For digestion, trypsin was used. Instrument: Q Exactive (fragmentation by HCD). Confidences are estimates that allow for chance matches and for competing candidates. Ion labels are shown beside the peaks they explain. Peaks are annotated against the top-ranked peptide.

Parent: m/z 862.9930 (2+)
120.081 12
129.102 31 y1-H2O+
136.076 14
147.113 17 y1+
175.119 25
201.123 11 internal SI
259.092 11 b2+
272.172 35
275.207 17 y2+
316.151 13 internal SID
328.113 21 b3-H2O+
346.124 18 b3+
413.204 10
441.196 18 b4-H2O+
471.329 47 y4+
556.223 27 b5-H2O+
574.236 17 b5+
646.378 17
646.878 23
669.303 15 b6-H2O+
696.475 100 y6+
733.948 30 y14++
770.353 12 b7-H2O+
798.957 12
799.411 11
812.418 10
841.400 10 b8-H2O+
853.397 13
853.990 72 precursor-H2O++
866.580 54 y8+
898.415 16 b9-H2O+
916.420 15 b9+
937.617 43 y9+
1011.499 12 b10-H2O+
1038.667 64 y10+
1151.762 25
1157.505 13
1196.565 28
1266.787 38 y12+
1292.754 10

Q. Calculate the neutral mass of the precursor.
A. In daltons, 1723.971, from (m/z − 1.00728) × 2.

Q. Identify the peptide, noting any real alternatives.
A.
* EESIDLTAGIPKPVKK: 0.99